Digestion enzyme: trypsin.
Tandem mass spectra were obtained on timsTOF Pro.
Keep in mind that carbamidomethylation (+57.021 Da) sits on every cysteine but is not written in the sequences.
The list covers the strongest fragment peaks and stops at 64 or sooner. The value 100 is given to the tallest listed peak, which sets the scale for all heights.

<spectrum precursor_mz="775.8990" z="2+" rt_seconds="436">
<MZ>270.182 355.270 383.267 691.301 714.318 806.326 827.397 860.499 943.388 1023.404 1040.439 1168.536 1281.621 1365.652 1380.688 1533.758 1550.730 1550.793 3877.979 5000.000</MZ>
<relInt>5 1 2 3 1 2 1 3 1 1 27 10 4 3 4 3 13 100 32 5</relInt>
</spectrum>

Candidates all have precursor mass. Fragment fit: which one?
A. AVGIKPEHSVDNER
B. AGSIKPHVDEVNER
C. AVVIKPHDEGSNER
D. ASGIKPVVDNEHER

Option C: AVVIKPHDEGSNER. b and y ions with a match: 1 for A, 0 for B, 10 for C and 0 for D.

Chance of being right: 99%
Identified fragments: 1550.793 (precursor), 1040.439 (y9), 1168.536 (y10), 270.182 (b3), 1380.688 (y12), 1281.621 (y11), 860.499 (b8), 691.301 (y6), 383.267 (b4), 806.326 (y7), 943.388 (y8), 355.270 (a4)